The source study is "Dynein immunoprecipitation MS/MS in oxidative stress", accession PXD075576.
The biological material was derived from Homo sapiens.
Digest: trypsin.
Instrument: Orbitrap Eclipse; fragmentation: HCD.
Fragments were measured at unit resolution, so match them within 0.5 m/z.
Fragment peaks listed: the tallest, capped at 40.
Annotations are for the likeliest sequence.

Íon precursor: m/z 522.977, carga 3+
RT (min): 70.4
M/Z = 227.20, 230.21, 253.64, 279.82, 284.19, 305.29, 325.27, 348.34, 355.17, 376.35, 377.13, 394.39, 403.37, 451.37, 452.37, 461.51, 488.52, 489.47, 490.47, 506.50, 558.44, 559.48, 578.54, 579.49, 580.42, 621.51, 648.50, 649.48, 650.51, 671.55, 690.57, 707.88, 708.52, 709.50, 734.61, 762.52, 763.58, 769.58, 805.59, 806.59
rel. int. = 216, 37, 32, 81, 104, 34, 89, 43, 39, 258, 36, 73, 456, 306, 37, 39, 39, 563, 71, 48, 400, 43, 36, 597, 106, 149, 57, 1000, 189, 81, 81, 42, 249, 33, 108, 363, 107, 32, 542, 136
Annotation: b3++ = 325.27, a1 = 348.34, b1 = 376.35, y5-H2O++ = 394.39, y5++ = 403.37, y1 = 451.37, y1 iso1 = 452.37, a2 = 461.51, b2 = 489.47, b2 iso1 = 490.47, y3 = 579.49, y3 iso1 = 580.42, a3 = 621.51, b3 = 649.48, b3 iso1 = 650.51, y4 = 708.52, y4 iso1 = 709.50, b4 = 762.52, b4 iso1 = 763.58, y5 = 805.59, y5 iso1 = 806.59
Potential peptides: {"(tmtpro)-AIC(cam)IPEGAK(tmtpro)": "99%"}
Mods: a TMTpro tag on the N-terminus, carbamidomethylation on C3 and a TMTpro tag on K9
Chemical formula: C57[13C]14H121N13[15N]4O19S
Monoisotopic mass: 1565.9096 Da
Explained intensity: 78%
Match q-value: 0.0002
Protein: Aspartate--tRNA ligase, mitochondrial (DARS2, Q6PI48)
Measured neutral mass: 1565.909 Da
Residues whose order the peaks leave open: G7-A8